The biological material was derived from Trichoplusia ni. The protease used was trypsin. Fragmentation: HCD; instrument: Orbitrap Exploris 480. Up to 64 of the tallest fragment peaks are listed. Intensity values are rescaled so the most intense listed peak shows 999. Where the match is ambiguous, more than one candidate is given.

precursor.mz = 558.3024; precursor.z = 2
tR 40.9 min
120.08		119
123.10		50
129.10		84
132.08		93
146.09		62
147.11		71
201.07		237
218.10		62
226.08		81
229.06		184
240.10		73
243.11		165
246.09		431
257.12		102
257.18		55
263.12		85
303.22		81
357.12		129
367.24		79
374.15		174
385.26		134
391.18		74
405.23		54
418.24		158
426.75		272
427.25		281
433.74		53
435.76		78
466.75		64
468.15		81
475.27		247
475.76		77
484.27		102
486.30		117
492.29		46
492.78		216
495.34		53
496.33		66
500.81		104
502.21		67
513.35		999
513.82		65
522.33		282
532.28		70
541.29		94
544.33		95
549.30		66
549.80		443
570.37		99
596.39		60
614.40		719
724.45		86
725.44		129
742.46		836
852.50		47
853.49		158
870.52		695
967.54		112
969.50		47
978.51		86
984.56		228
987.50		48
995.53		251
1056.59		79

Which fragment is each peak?
147.11 is y1+; 303.22 is y2+; 513.35 is y4+; 257.18 is y4++; 614.40 is y5+; 742.46 is y6+; 870.52 is y7+; 435.76 is y7++; 984.56 is y8+; 492.78 is y8++; 246.09 is b2+; 374.15 is b3+; 502.21 is b4+; 969.50 is b8+; 129.10 is y1-H2O+; 495.34 is y4-H2O+; 496.33 is y4-NH3+; 596.39 is y5-H2O+; 724.45 is y6-H2O+; 725.44 is y6-NH3+; 852.50 is y7-H2O+; 853.49 is y7-NH3+; 426.75 is y7-H2O++; 427.25 is y7-NH3++; 967.54 is y8-NH3+; 484.27 is y8-NH3++; 229.06 is b2-NH3+; 357.12 is b3-NH3+; 218.10 is a2+; 549.30 is precursor-H2O++; 243.11 is int. NQ; 257.12 is int. QQ; 367.24 is int. PLR

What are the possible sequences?
MNQQTPLRK, 0.99

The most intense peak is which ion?
Ion y4+ is the peak at m/z 513.35: the last 4 residues (PLRK), charge 1+.

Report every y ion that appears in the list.
y1, y2, y4, y5, y6, y7 and y8.